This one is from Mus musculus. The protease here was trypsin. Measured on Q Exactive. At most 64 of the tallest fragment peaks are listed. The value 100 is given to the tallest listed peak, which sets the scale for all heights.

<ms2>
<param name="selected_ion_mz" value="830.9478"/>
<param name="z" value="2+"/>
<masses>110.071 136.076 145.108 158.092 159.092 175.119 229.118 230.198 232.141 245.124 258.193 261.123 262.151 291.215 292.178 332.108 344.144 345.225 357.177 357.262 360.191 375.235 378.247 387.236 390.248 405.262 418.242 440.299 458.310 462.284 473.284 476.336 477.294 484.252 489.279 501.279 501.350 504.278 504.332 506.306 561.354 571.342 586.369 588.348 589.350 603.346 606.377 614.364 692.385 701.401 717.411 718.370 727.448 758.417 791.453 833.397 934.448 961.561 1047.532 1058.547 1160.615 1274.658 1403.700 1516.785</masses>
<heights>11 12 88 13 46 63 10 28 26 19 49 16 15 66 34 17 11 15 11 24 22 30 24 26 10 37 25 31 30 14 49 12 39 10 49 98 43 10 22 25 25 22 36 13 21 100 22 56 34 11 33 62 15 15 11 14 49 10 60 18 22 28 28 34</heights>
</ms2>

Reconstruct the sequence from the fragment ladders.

Precursor m/z 830.9478 at 2+ works out to 1659.881 Da neutral mass.

We read the y series from the C-terminus, starting from water plus a proton (19.018):
y1 175.119: +156.101 = R
y2 262.151: +87.032 = S
y3 375.235: +113.084 = L/I
y4 504.278: +129.043 = E
y5 603.346: +99.068 = V
y6 718.370: +115.024 = D
y7 833.397: +115.027 = D
y8 934.448: +101.051 = T
y9 1047.532: +113.084 = L/I
y10 1160.615: +113.083 = L/I
y11 1274.658: +114.043 = N
y12 1403.700: +129.042 = E
Last y ion to MH+: 257.19 = L/I with the terminal +144.10

Take a proton (1.007) as the start and read the b series from the N-terminus:
b1 258.193: +257.186 = L/I with the terminal +144.10
b2 387.236: +129.043 = E
b3 501.279: +114.043 = N
b4 614.364: +113.085 = L/I
b5 727.448: +113.084 = L/I
b ion 1058.547: +331.099 = a gap that this step does not resolve

Calculated mass 1659.880 Da; matched peptide (itraq4)-LENLLTDDVEISR. Note that the steps do not separate L from I.

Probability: 0.99
Interpreted peaks: 145.108 = cleaved tag, 158.092 = y1-NH3, 175.119 = y1, 229.118 = internal VE, 230.198 = a1, 245.124 = y2-NH3, 258.193 = b1, 262.151 = y2, 332.108 = internal TDD, 344.144 = internal DVE, 357.177 = internal ENL, 375.235 = y3, 387.236 = b2, 473.284 = a3, 484.252 = b3-NH3, 501.279 = b3, 504.278 = y4, 586.369 = a4, 603.346 = y5, 614.364 = b4, 718.370 = y6, 727.448 = b5, 833.397 = y7, 934.448 = y8, 1047.532 = y9, 1058.547 = b8, 1160.615 = y10, 1274.658 = y11, 1403.700 = y12